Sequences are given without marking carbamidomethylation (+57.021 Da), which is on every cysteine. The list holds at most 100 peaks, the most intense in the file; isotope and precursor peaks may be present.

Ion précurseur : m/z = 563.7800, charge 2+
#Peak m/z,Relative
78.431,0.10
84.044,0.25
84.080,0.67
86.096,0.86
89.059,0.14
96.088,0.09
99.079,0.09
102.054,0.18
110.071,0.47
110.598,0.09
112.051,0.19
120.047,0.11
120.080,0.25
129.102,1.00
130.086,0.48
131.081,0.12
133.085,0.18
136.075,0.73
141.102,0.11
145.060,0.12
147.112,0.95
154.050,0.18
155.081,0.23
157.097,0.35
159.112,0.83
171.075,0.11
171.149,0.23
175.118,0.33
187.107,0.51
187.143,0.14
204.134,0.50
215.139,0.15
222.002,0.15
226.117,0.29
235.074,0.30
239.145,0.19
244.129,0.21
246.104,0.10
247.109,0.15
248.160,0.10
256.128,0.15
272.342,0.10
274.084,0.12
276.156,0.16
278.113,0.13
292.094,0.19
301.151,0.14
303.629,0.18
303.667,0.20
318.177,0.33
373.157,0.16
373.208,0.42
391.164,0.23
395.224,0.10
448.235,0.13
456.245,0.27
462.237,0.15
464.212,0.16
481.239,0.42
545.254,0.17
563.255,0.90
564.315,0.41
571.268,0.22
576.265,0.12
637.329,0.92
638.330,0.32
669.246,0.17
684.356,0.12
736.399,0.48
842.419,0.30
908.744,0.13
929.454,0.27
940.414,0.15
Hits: {"VGSM(ox)VGVYNGK": "99%"}
Mass error: -3.0 ppm
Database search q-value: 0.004
Protein match: Small ribosomal subunit protein uS19 (RPS15, P62841)
Observed mass: 1125.545 Da
Order taken from the database: V1-G2, G6-V7
Fragment matches:
- a(2), 129.102
- y(1), 147.112
- y(6), 637.329
- immonium Y, 136.075
- immonium K-NH3, 84.080
- y(2)-NH3, 187.107
- y(2), 204.134
- y(1)-NH3, 130.086
- y(7), 736.399
- y(4), 481.239
- b(2), 157.097
- y(3), 318.177
- y(6) isotope, 638.330
- internal-SM(ox), 235.074
- b(3)-H2O, 226.117
- b(4), 391.164
- b(3), 244.129
- internal-GSM(ox), 292.094
- y(4)-NH3, 464.212
- b(4)-H2O, 373.157
- internal-M(ox)V, 247.109
- y(3)-NH3, 301.151
- internal-YN, 278.113
- internal-GSM(ox)-H2O, 274.084
- internal-GS, 145.060

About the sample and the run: Organisms in this study: Caenorhabditis elegans and Homo sapiens. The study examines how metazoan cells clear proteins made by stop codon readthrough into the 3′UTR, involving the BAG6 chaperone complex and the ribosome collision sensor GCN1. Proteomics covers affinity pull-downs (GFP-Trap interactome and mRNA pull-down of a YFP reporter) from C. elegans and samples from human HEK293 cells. The digestion used trypsin. Data were collected with HCD fragmentation on Q Exactive HF.